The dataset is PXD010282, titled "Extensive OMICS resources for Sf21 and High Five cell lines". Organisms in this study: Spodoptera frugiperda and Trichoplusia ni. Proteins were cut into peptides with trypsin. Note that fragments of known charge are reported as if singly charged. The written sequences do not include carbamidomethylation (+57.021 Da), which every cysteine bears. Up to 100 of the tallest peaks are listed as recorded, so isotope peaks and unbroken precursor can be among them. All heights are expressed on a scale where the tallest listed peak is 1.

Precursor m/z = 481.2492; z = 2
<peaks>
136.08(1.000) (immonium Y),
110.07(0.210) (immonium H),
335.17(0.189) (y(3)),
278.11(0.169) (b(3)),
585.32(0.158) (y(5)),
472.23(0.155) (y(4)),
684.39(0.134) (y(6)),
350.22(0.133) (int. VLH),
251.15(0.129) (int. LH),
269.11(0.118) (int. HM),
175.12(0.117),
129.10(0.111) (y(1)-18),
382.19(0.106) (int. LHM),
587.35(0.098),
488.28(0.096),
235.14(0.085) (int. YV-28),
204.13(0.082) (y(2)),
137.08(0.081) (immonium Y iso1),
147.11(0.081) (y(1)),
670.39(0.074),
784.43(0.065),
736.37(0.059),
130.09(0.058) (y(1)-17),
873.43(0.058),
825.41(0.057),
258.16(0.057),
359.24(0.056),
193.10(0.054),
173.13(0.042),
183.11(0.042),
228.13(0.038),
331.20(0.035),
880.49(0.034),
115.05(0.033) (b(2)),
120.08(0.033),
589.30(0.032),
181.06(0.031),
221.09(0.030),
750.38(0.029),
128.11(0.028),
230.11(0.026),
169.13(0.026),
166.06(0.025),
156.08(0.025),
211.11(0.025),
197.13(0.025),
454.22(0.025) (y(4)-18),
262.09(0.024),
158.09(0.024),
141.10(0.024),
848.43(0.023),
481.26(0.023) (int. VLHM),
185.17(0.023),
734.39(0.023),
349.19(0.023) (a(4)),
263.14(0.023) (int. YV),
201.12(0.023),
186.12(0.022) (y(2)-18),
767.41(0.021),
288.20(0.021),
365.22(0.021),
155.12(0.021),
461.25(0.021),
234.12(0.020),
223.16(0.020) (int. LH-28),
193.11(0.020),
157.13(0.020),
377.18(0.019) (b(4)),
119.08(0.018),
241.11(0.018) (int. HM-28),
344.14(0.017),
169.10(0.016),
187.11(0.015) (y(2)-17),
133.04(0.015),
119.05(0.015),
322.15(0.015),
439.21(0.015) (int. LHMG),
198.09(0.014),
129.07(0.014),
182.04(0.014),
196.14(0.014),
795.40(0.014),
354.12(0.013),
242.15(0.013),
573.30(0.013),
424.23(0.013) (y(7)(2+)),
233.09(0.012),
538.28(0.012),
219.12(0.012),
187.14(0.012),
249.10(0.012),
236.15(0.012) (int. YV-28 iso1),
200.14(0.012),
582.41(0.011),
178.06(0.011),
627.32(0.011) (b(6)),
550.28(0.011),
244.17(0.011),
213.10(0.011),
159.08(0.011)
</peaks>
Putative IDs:
* GGYVLHMGK [0.99]
Calculated monoisotopic mass: 960.4851 Da; Bonds covered: 7 of 8; Measured neutral mass: 960.484 Da